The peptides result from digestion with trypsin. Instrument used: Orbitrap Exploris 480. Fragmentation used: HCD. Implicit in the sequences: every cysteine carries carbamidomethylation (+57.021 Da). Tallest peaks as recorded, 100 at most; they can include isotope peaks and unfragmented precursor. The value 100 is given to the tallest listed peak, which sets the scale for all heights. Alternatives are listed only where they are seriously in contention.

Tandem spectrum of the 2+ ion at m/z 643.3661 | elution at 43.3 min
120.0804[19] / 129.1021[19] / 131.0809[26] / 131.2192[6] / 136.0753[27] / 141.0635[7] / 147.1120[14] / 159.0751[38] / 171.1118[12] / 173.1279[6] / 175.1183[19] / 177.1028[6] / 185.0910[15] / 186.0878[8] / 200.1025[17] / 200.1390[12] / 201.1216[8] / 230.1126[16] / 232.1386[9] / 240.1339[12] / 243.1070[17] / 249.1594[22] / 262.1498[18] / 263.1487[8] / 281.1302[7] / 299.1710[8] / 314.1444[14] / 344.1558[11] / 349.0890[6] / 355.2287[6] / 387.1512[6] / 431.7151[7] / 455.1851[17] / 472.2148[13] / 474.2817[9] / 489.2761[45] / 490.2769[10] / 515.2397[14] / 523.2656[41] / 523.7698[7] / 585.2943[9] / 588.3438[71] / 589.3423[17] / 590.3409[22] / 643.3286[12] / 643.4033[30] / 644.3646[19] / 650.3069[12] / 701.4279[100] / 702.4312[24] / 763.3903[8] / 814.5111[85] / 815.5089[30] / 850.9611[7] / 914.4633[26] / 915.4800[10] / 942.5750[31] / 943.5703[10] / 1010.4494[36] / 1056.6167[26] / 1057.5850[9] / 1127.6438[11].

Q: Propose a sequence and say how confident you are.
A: {"SAANQLLVNLSR": 0.99}

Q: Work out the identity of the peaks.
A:
ion	m/z
y6	701.4279
y7	814.5111
y5	588.3438
y4	489.2761
b2	159.0751
y8	942.5750
y7 M+1	815.5089
y9	1056.6167
a2	131.0809
y6 M+1	702.4312
y1	175.1183
y2	262.1498
y5 M+1	589.3423
b5-NH3	455.1851
internal NQ	243.1070
b3	230.1126
internal ANQ	314.1444
b5	472.2148
y10	1127.6438
b4	344.1558
y8 M+1	943.5703
y4 M+1	490.2769
b6	585.2943
internal LS	201.1216
internal AN	186.0878
b2-H2O	141.0635
internal LS-CO	173.1279

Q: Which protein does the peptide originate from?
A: UBR-type domain-containing protein (ubr-4, A0A0S4XR36), residues 3214 to 3225.

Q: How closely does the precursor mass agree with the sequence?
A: Calc. m/z 643.3648, error +2.1 ppm.